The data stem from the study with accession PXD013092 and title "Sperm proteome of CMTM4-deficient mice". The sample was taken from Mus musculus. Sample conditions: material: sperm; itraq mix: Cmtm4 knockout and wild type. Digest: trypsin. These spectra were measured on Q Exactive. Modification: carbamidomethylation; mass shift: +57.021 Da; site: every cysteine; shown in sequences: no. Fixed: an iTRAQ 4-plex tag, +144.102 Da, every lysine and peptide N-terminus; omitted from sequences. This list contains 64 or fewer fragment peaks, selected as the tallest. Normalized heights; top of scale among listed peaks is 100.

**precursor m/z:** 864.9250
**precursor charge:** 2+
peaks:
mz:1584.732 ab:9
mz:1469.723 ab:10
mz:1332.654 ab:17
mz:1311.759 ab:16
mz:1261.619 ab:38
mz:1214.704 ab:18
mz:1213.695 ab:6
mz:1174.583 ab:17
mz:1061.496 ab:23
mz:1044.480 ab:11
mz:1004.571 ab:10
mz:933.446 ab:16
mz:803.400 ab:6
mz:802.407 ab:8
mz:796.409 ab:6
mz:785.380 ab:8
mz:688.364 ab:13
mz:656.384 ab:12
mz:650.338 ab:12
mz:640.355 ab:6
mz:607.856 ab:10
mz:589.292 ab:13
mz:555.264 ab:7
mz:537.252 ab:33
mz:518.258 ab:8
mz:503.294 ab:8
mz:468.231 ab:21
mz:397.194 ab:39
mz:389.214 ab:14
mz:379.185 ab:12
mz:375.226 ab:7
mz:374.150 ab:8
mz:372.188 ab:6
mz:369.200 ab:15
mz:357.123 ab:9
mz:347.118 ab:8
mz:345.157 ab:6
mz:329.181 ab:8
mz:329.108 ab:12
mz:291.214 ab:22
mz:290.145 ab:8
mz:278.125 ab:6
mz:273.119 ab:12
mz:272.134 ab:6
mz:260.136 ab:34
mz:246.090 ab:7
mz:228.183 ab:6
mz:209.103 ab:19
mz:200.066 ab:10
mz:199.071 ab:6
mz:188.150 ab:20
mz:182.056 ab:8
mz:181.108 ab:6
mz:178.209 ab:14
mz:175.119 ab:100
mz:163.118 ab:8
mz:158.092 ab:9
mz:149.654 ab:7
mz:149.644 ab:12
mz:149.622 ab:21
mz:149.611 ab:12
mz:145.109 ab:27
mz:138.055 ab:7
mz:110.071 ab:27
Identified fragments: y1 at 175.119, b2 at 397.194, y11 at 1261.619, b1 at 260.136, b4-H2O at 537.252, immonium H at 110.071, cleaved tag at 145.109, y9 at 1061.496, b3 at 468.231, internal-HA at 209.103, y12 at 1332.654, y10 at 1174.583, y8 at 933.446, a2 at 369.200, y3 at 389.214, y6 at 688.364, y5 at 589.292, b2-H2O at 379.185, y2-NH3 at 273.119, b5-H2O at 650.338, y9-NH3 at 1044.480, y13 at 1469.723, y1-NH3 at 158.092, internal-QMN at 374.150, y7-NH3 at 785.380, y4 at 518.258, y2 at 290.145, internal-SIQ at 329.181, y7 at 802.407, b4 at 555.264, internal-MN at 246.090, y3-NH3 at 372.188, internal-HA-CO at 181.108, b6 at 796.409, internal-MNV at 345.157, y2-H2O at 272.134
Ranking:
1. DHASIQMNVAEVDR | very strong, 99%
Elemental formula: C68[13C]3H117N22[15N]O25S | Calculated mass: 1727.8383 Da | Mass error: -1.6 ppm | Matched intensity: 68% | Bond coverage: 13 of 13 | Observed mass: 1727.835 Da | Stretches of unproven order: none